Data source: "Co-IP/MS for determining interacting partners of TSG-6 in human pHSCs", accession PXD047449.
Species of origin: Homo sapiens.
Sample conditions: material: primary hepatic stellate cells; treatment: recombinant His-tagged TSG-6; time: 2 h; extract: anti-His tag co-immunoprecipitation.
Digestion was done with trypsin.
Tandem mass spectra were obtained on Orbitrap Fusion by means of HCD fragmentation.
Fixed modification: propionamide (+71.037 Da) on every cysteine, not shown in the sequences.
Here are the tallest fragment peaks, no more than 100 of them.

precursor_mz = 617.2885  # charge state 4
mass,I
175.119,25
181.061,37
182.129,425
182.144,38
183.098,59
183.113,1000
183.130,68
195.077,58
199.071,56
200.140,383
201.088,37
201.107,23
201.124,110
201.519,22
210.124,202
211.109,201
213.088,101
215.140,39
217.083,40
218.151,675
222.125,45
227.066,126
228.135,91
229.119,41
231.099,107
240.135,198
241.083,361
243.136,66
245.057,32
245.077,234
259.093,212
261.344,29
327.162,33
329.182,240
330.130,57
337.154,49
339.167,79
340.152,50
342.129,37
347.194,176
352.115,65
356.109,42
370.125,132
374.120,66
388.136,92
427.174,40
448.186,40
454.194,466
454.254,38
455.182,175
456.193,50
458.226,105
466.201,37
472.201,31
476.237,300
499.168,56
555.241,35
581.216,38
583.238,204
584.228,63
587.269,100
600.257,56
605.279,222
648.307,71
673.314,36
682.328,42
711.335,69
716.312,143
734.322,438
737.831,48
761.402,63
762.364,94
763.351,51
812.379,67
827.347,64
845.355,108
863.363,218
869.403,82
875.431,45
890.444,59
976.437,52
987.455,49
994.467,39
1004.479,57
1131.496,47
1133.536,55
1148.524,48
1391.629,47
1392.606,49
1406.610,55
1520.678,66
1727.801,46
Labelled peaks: 218.151 is y2; 454.194 is b4-H2O; 734.322 is y6; 200.140 is a2; 241.083 is int. EE-H2O; 476.237 is y4; 329.182 is a3; 245.077 is int. ED; 605.279 is y5; 863.363 is y7; 259.093 is int. EE; 583.238 is b5-H2O; 210.124 is b2-H2O; 211.109 is b2-NH3; 347.194 is y3; 455.182 is b4-NH3; 716.312 is y6-H2O; 370.125 is int. EEE-H2O; 227.066 is int. ED-H2O; 201.124 is y2-NH3; 845.355 is y7-H2O; 231.099 is int. EE-CO; 458.226 is y4-H2O; 587.269 is y5-H2O; 388.136 is int. EEE; 228.135 is b2; 869.403 is y14^2; 339.167 is b3-H2O; 711.335 is b6-H2O; 812.379 is y13^2; 374.120 is int. EDE; 243.136 is int. LE; 584.228 is b5-NH3; 330.130 is int. EEA; 976.437 is y8; 340.152 is b3-NH3; 987.455 is b16-NH3^2; 356.109 is int. EDE-H2O; 229.119 is int. VE; 217.083 is int. ED-CO; 215.140 is int. LE-CO; 201.088 is int. EA; 673.314 is b11-NH3^2; 472.201 is b4
Candidate: QVEDEKNSFREQLEEEEEAK
Estimated probability: 0.99
Mods: none
Formula: C102H160N28O43
Calculated mass: 2465.1194 Da
Precursor error: +2.2 ppm
Matched intensity: 64%
Cleavages seen: 11 of 19
Source protein: Myosin-9 (MYH9, P35579)
Location: 1333-1352
Protein's organism: Homo sapiens
Observed mass: 2465.125 Da